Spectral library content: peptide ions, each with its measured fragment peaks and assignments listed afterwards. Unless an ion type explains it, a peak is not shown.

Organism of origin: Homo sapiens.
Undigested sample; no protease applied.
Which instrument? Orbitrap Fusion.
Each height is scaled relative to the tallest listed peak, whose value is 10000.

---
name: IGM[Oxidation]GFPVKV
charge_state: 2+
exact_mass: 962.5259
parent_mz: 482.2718
data:
  84.081: 397  # imm K-17
  86.096: 2168  # imm L/I
  118.086: 101  # y1
  120.081: 388  # imm F
  143.118: 116  # a2
  171.113: 149  # b2
  229.155: 116  # y2-17
  246.181: 563  # y2
  262.086: 142  # int GM[Oxidation]G
  325.223: 188  # int PVK
  352.133: 115  # int M[Oxidation]GF
  442.303: 938  # y4
  458.240: 137  # b5-64
  473.266: 153  # precursor-18^2
  494.244: 161  # a5
  522.239: 236  # b5
  646.394: 390  # y6
  718.361: 482  # b7
  786.451: 506  # y8-64
  793.429: 595  # y7
  846.456: 104  # b8
  850.449: 1049  # y8
  963.534: 10000  # precursor
ID confidence: secure, 99%

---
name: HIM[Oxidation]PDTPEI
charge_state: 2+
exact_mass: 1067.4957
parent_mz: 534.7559
data:
  86.096: 3954  # imm L/I
  110.071: 1186  # imm H
  132.102: 2352  # y1
  199.108: 853  # int TP
  223.156: 932  # a2
  227.103: 2190  # int PE
  243.134: 401  # y2-18
  251.151: 738  # b2
  334.189: 268  # b3-64
  340.187: 652  # y3-18
  356.161: 667  # b6^2
  358.198: 3518  # y3
  380.176: 1578  # b3-18
  395.683: 380  # b7-18^2
  398.186: 2043  # b3
  461.171: 327  # int M[Oxidation]PDT
  540.230: 314  # int PDTPE
  610.266: 921  # b5
  647.315: 453  # b6-64
  671.327: 655  # y6
  693.304: 3104  # b6-18
  711.314: 8496  # b6
  808.368: 671  # b7
  873.409: 656  # b8-64
  919.400: 959  # b8-18
  937.409: 10000  # b8
ID confidence: secure, 99%

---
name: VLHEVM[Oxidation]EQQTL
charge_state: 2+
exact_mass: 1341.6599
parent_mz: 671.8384
data:
  110.071: 237  # imm H
  132.102: 144  # y1
  233.149: 504  # y2
  343.198: 118  # y3-18
  348.167: 106  # int HEV-18
  350.218: 288  # b3
  366.178: 111  # int HEV
  479.261: 452  # b4
  578.330: 421  # b5
  725.366: 453  # b6
  854.408: 468  # b7
  982.467: 909  # b8
  1110.524: 1283  # b9
  1193.560: 386  # b10-18
  1211.574: 1869  # b10
  1342.668: 10000  # precursor
ID confidence: secure, 99%

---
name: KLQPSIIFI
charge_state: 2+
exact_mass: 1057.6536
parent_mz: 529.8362
data:
  84.081: 775  # imm K-17
  86.097: 4929  # imm L/I
  120.082: 7192  # imm F
  132.103: 2050  # y1
  157.098: 205  # int PS-28
  173.130: 488  # int SI-28
  185.094: 257  # int PS
  199.183: 520  # int II-28
  201.125: 336  # int SI
  227.177: 285  # int II
  261.163: 515  # y2-18
  279.174: 3860  # y2
  298.180: 715  # int PSI
  352.238: 602  # b3-18
  353.221: 219  # b3-17
  370.249: 1150  # b3
  390.758: 356  # b7^2
  392.258: 267  # y3
  411.263: 399  # int PSII
  520.835: 325  # precursor-18^2
  521.329: 439  # precursor-17^2
  554.335: 321  # b5
  558.333: 251  # int PSIIF
  639.427: 224  # a6
  649.411: 429  # b6-18
  667.422: 3171  # b6
  689.431: 1393  # y6
  763.486: 273  # b7-17
  780.508: 10000  # b7
  927.579: 8501  # b8
ID confidence: secure, 99%